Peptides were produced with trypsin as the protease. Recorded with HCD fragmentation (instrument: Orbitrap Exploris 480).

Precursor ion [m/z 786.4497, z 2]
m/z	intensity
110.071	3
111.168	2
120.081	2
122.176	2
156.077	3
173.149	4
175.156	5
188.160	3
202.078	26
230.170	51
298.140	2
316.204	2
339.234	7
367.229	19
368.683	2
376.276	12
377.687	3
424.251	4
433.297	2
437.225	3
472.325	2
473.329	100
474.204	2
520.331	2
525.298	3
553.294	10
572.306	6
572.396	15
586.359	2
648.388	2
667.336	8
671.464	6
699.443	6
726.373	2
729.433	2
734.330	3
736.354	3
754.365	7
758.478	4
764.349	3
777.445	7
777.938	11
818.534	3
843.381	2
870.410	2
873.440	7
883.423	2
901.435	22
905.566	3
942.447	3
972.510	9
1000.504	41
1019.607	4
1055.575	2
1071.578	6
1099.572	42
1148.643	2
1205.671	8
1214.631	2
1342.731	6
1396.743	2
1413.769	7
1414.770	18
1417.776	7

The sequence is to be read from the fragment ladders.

Precursor neutral mass is 1570.885 Da (m/z 786.4497, charge state 2+).

y ions read from the C-terminal end; the starting point is water plus a proton (19.018):
y1 376.276: +357.258 = K(+229.16)
y2 473.329: +97.053 = P
y3 572.396: +99.067 = V
y4 671.464: +99.068 = V
y5 818.534: +147.070 = F
y6 905.566: +87.032 = S
y7 1019.607: +114.041 = N
y8 1148.643: +129.036 = E
y9 1205.671: +57.028 = G
From the end of the y ladder to the whole peptide (MH+): 366.22 = H with the terminal +229.16

We read the b series from the N-terminus, starting from a proton (1.007):
b1 367.229: +366.222 = H with the terminal +229.16
b2 424.251: +57.022 = G
b3 553.294: +129.043 = E
b4 667.336: +114.042 = N
b5 754.365: +87.029 = S
b6 901.435: +147.070 = F
b7 1000.504: +99.069 = V
b8 1099.572: +99.068 = V
Remaining mass between the last b ion and MH+ - H2O: 454.31 = maybe K(+229.16) + P; order not shown

Peptide: [TMT6plex]-HGENSFVVPK[TMT6plex] | calculated mass: 1570.887 Da.

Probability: 99%
Fragment ions:
110.071	imm H
120.081	imm F
230.170	tag ion
339.234	a1
367.229	b1
368.683	b5-H2O++
376.276	y1
377.687	b5++
424.251	b2
473.329	y2
525.298	a3
553.294	b3
572.396	y3
667.336	b4
671.464	y4
726.373	a5
736.354	b5-H2O
754.365	b5
777.445	parent-H2O++
777.938	parent-NH3++
818.534	y5
873.440	a6
883.423	b6-H2O
901.435	b6
905.566	y6
972.510	a7
1000.504	b7
1019.607	y7
1071.578	a8
1099.572	b8
1148.643	y8
1205.671	y9